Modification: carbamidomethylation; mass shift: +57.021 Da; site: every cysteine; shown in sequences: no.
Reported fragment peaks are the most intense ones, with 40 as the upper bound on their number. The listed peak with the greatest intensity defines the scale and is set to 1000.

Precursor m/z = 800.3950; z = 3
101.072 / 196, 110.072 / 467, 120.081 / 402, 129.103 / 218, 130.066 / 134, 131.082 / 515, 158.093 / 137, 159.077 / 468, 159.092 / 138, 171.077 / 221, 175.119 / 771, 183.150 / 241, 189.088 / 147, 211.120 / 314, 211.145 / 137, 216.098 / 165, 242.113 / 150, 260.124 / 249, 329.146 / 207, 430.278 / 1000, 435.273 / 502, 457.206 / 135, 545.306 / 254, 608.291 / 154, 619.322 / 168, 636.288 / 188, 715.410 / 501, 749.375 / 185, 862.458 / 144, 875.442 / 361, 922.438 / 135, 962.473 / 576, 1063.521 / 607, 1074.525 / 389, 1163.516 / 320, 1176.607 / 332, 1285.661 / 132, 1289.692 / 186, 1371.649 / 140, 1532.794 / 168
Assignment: SATSQPGTHGWLLTSCGLDGVVR [99%]
Modified residues: only the fixed ones | Formula: C102H163N31O34S | Calculated mass: 2398.1699 Da | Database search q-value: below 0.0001 | Species: Neurospora crassa | Neutral mass: 2398.163 Da
Peak annotations: y(4) at 430.278; y(1) at 175.119; y(10) at 1063.521; y(9) at 962.473; a(2) at 131.082; y(7) at 715.410; b(2) at 159.077; Imm-H at 110.072; y(8) at 875.442; y(11) at 1176.607; y(5) at 545.306; b(3) at 260.124; TS-H2O internal at 171.077; b(4)-H2O at 329.146; Imm-Q at 101.072; PGTHGW internal at 636.288; y(12) at 1289.692; y(14) at 1532.794; SQ internal at 216.098; b(3)-H2O at 242.113; TS internal at 189.088; Imm-W at 159.092; y(1)-NH3 at 158.093; b(5)-H2O at 457.206

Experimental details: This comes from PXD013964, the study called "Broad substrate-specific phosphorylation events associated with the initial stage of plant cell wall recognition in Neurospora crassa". Source species: Neurospora crassa. Sample details: strain: FGSC 2489; genotype: wild type; medium: Vogel's salts, pre-grown on 2% sucrose; treatment: D-galacturonic acid + L-rhamnose; dose: 1 mM each; time: 2 minute. enzyme=trypsin. Recorded on Q Exactive.